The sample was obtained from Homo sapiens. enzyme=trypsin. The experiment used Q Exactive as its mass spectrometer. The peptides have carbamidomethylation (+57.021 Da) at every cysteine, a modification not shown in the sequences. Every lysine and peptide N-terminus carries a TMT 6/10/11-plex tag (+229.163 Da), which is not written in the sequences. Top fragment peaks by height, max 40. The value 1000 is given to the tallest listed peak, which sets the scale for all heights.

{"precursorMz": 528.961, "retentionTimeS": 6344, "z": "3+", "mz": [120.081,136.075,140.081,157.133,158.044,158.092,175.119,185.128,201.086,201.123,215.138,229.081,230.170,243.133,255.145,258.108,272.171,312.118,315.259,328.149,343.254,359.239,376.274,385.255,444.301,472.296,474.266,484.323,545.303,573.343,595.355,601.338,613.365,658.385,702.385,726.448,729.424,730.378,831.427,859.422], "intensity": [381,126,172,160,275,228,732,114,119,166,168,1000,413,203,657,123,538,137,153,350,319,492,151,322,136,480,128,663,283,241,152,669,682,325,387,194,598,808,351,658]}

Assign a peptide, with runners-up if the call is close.
LEEEELEVLPR
Assignment confidence: 99%
Close rivals: -

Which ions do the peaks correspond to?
[(158.092, "y1-NH3"), (175.119, "y1"), (215.138, "EL-CO internal"), (230.170, "whole tag"), (243.133, "EL internal"), (255.145, "y2-NH3"), (272.171, "y2"), (315.259, "a1"), (343.254, "b1"), (385.255, "y3"), (444.301, "a2"), (472.296, "b2"), (484.323, "y4"), (573.343, "a3"), (595.355, "y5-H2O"), (601.338, "b3"), (613.365, "y5"), (702.385, "a4"), (726.448, "y6"), (730.378, "b4"), (831.427, "a5"), (859.422, "b5")]